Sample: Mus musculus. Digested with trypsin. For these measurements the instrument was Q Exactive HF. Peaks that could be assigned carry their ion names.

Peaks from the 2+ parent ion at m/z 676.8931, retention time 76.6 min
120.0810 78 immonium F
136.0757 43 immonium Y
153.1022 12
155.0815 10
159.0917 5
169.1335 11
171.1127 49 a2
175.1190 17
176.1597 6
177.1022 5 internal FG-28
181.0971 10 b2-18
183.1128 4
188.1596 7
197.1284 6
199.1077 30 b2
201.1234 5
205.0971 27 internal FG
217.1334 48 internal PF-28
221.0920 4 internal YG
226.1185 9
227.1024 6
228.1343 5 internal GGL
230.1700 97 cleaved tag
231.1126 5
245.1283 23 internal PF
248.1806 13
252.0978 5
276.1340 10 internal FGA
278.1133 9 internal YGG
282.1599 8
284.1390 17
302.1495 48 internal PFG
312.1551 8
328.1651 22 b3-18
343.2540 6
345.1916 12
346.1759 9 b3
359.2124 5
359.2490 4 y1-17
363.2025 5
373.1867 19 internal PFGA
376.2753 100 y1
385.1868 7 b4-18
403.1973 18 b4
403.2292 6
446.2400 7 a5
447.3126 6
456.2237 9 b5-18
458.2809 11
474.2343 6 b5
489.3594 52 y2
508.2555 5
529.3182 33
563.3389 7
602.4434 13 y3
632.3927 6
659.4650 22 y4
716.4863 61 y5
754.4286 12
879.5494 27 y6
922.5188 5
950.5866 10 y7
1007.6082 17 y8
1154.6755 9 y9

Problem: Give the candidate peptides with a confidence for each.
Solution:
#1 TPFGAYGGLLK(tmt): secure, 99%

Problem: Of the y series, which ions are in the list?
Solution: y1, y2, y3, y4, y5, y6, y7, y8 and y9.

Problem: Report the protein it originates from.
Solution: 3-ketoacyl-CoA thiolase, mitochondrial (Acaa2, Q8BWT1), residues 15 to 25.